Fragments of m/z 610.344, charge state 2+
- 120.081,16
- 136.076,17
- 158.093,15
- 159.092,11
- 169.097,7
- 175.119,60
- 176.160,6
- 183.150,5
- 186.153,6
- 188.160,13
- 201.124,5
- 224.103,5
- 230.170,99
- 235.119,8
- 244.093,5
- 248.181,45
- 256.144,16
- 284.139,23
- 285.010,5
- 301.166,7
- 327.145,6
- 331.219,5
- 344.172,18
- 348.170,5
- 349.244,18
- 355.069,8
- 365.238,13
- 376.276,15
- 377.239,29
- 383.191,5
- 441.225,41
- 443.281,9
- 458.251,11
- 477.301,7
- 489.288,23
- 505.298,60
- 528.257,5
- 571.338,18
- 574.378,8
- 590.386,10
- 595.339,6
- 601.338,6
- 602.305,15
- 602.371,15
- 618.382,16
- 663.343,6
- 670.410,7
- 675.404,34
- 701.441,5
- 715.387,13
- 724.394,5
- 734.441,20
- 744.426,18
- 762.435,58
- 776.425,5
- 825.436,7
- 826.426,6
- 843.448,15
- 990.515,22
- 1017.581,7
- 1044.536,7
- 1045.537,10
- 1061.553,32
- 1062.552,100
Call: [TMT6plex]-FQIGSPWR (confidence 65%); [TMT6plex]-FQLGSPWR (confidence 35%)
Measured neutral mass: 1218.673 Da
Fragment ions under the best match: whole tag at 230.170 | b2+ at 505.298 | y1+ at 175.119 | b5+ at 762.435 | y3-NH3+ at 441.225 | b4+ at 675.404 | b1+ at 377.239 | internal-PW at 284.139 | a5+ at 734.441 | y2-NH3+ at 344.172 | b5-H2O+ at 744.426 | a1+ at 349.244 | b3+ at 618.382 | immonium F at 120.081 | internal-PW-CO at 256.144 | y7+ at 843.448 | y1-NH3+ at 158.093 | y5+ at 602.305 | y6+ at 715.387 | y3+ at 458.251 | immonium W at 159.092 | a3+ at 590.386 | a2+ at 477.301 | y7-H2O+ at 825.436 | precursor-H2O++ at 601.338 | y7-NH3+ at 826.426 | y4-NH3+ at 528.257

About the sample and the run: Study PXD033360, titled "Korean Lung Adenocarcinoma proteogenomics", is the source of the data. Organism: Homo sapiens. The proteins had been digested by trypsin. These are HCD spectra acquired on Q Exactive.